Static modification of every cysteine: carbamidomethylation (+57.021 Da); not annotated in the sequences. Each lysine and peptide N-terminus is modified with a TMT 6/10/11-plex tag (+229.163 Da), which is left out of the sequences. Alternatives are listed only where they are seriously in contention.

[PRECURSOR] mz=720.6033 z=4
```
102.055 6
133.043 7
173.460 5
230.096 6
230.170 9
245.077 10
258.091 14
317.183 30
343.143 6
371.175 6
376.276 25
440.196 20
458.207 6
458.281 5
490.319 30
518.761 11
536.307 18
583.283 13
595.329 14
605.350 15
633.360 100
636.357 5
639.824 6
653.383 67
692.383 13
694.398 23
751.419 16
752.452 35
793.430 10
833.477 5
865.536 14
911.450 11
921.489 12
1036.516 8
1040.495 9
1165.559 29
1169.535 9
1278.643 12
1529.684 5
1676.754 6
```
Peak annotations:
376.276  y1
536.307  y2
633.360  y3
317.183  y3++
833.477  y5
595.329  b3
694.398  b4
751.419  b5
911.450  b6
1040.495  b7
1169.535  b8
1529.684  b11
1676.754  b12
230.096  PC-CO internal
258.091  PC internal
371.175  PCL internal
458.207  PCLS internal
102.055  immonium E
133.043  immonium C(cam)
230.170  cleaved tag
Assignment: TYTVGCEECTVFPCLSIPCK, probability 99%
Chemical formula: C119[13C]8H201N27[15N]2O38S4; Calculated monoisotopic mass: 2878.3779 Da; Bond coverage: 12 of 19; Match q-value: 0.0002

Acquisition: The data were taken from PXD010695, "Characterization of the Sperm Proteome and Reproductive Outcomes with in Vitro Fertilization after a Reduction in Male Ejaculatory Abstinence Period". Sampled organism(s): Homo sapiens. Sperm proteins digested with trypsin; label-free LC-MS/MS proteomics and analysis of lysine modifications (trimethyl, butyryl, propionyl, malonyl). Recorded for this sample: material: sperm from semen; clinical group: normal. The digest was prepared with trypsin. The measurements used Orbitrap Fusion as the mass spectrometer and HCD for fragmentation.